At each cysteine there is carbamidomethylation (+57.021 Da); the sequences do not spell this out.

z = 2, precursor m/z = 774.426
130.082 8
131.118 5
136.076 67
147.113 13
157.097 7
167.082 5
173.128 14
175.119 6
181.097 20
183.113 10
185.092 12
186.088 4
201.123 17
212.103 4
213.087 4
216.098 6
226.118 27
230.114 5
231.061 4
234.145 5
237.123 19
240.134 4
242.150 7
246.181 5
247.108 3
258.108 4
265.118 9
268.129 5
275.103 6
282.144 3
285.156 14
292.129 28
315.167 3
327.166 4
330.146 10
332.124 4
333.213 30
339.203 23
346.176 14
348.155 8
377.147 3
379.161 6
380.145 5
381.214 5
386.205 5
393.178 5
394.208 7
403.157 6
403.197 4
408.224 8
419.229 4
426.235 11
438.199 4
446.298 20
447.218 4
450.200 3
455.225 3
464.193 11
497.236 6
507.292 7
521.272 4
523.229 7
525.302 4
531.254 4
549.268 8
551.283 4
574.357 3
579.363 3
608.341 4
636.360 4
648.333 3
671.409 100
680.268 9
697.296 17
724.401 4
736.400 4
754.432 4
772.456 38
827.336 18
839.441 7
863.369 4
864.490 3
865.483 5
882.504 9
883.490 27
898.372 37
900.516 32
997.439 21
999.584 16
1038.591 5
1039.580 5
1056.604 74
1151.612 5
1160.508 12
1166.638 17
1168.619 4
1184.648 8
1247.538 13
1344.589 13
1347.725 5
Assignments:
136.08  immonium Y
147.11  y1+
157.10  int. GV
173.13  a2+
183.11  b2-H2O+
186.09  int. QG
201.12  b2+
212.10  int. QT-H2O
226.12  int. PQ
230.11  int. QT
237.12  int. TY-CO
242.15  int. QI
246.18  y2+
247.11  int. TY-H2O
265.12  int. TY
285.16  int. QGV
292.13  int. YQ
327.17  int. QTP
333.21  y3+
339.20  int. PQI
346.18  b3-H2O+
386.21  int. GVQT
393.18  int. TYQ
426.24  int. VQTP
446.30  y4+
450.20  int. TYQG
455.23  int. QTPQ
521.27  a5+
525.30  int. PQISV
531.25  b5-H2O+
549.27  b5+
574.36  y5+
648.33  b6+
671.41  y6+
772.46  y7+
882.50  y8-H2O+
883.49  y8-NH3+
900.52  y8+
999.58  y9+
1038.59  y10-H2O+
1039.58  y10-NH3+
1056.60  y10+
1347.73  y12+
Match: VTYQGVQTPQISVK, very strong, 99%
Modified residues: none; Elemental formula: C69H114N18O22; Calculated mass: 1546.8355 Da; Share of listed intensity explained: 62%; Bond coverage: 11 of 13; From protein: FAD-binding PCMH-type domain-containing protein (g.35130, A0A1B6GZG4)
Another precursor seems to contribute: TTPSYVAFTDCER (2+), giving y1+ 175.12, y3+ 464.19, y5+ 680.27, y6+ 827.34, y7+ 898.37, y8+ 997.44, y9+ 1160.51, y10+ 1247.54, y11+ 1344.59

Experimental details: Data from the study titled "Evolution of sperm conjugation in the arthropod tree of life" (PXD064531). The sample: organism: Cuerna striata; material: spermatostyles (pooled from several males); extract: SDS-PAGE gel slice, in-gel tryptic digest; fraction: gel slice 2. Enzyme: trypsin. Acquired on Orbitrap Fusion Lumos.